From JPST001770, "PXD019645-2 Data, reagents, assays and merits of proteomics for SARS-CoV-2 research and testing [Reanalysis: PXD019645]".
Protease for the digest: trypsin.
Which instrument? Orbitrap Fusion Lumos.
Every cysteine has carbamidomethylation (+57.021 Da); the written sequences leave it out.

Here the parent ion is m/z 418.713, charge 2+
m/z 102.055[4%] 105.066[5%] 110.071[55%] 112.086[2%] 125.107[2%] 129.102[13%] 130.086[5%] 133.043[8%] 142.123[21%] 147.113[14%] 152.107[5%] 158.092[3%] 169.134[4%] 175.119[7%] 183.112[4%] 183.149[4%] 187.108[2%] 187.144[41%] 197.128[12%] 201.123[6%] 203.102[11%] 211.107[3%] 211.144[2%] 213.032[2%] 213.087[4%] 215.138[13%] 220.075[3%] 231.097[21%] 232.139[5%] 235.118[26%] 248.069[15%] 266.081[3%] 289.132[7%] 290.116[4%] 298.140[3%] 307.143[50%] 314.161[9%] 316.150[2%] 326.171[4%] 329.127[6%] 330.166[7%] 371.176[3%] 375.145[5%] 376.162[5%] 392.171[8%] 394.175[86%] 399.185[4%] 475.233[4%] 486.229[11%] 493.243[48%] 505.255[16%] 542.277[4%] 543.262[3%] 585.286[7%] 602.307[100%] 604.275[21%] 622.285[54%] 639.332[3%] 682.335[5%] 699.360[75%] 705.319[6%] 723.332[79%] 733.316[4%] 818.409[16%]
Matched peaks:
* 147.113 = y1 +K
* 307.143 = y2 +C
* 394.175 = y3 +S
* 493.243 = y4 +V
* 622.285 = y5 +E
* 723.332 = y6 +T
* 215.138 = b2 +IT
* 129.102 = y1-H2O
* 130.086 = y1-NH3
* 289.132 = y2-H2O
* 290.116 = y2-NH3
* 376.162 = y3-H2O
* 475.233 = y4-H2O
* 604.275 = y5-H2O
* 705.319 = y6-H2O
* 197.128 = b2-H2O
* 326.171 = b3-H2O
* 187.144 = a2
* 187.108 = internal VS
* 203.102 = internal TE-CO
* 213.087 = internal TE-H2O
* 220.075 = internal SC-CO
* 231.097 = internal TE
* 248.069 = internal SC
* 298.140 = internal EVS-H2O
* 316.150 = internal EVS
* 330.166 = internal TEV
* 102.055 = imm(E)
* 133.043 = imm(C(cam))
Sequence: ITEVSCK
Assignment confidence: secure, 99%
Also possible: nothing close
Theoretical neutral mass: 835.4110 Da
Explained intensity: 55%
Bonds covered: 6 of 6
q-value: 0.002
Order taken from the database: none